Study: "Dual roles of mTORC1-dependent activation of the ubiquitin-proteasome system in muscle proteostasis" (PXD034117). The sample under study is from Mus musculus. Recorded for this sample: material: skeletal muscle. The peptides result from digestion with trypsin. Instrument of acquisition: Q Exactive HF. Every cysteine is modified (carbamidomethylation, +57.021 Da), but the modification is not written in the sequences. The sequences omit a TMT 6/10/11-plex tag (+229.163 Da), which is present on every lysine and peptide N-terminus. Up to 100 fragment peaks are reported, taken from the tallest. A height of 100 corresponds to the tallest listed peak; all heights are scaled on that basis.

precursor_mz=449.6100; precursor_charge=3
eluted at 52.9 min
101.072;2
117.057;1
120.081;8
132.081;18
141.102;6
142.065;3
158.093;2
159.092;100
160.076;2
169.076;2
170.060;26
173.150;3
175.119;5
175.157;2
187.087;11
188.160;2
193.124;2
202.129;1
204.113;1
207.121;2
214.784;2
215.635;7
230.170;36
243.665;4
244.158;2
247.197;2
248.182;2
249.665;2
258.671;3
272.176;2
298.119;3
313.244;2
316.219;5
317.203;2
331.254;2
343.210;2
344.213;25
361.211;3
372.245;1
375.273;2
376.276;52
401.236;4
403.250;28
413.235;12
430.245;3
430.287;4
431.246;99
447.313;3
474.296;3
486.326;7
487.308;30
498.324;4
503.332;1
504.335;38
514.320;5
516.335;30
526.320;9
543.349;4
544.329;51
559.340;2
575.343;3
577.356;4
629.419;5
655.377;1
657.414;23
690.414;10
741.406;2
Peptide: NSILWQK (fairly high)
Mods: only the fixed ones | Calculated mass: 1345.8124 Da | Bonds covered: 6 of 6 | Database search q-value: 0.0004 | Measured neutral mass: 1345.808 Da | Order taken from the database: none
Interpreted peaks: y1 = 376.28 | y2 = 504.34 | y3 = 690.41 | b1 = 344.21 | b2 = 431.25 | b3 = 544.33 | b4 = 657.41 | y2-H2O = 486.33 | y2-NH3 = 487.31 | y2-NH3^2 = 244.16 | b2-H2O = 413.24 | b3-H2O = 526.32 | a1 = 316.22 | a2 = 403.25 | a3 = 516.34 | a4 = 629.42 | Q immonium = 101.07 | W immonium = 159.09 | cleaved tag = 230.17